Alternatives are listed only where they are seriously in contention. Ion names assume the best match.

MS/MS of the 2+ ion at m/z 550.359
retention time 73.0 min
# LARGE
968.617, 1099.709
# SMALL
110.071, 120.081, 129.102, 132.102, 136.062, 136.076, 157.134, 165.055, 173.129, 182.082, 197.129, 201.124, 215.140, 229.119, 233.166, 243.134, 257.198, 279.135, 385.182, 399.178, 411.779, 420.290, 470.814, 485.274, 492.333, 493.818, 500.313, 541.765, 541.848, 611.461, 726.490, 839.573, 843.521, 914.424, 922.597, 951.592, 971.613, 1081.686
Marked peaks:
| m/z | ion |
|---|---|
| 132.102 | y1 |
| 843.521 | y7 |
| 971.613 | y8 |
| 257.198 | b2 |
| 611.461 | b5 |
| 726.490 | b6 |
| 839.573 | b7 |
| 420.290 | b7 2+ |
| 968.617 | b8 |
| 243.134 | y2-H2O |
| 411.779 | b7-NH3 2+ |
| 951.592 | b8-NH3 |
| 541.848 | parent-NH3 2+ |
| 1099.709 | parent |
Best hit: KKKLLDLEL
Est. probability: 99%
Also possible: none
Calculated monoisotopic mass: 1098.7012 Da
Protein: UBX domain-containing protein 4 (UBXN4, Q92575)
Position in protein: 377-385
Species: Homo sapiens
Residues the ladder does not order: K3-L5

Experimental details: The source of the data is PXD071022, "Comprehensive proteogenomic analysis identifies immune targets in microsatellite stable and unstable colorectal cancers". Origin (species): Homo sapiens. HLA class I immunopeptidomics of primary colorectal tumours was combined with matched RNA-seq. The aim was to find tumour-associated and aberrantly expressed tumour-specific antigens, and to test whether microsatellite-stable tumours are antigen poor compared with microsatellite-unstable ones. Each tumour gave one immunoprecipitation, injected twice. Sample conditions: material: primary tumor tissue (colon); clinical group: colorectal adenocarcinoma; extract: HLA class I peptides (W6/32 immunoprecipitation). Protease treatment was omitted before the peptides were measured. Acquisition instrument: Orbitrap Ascend.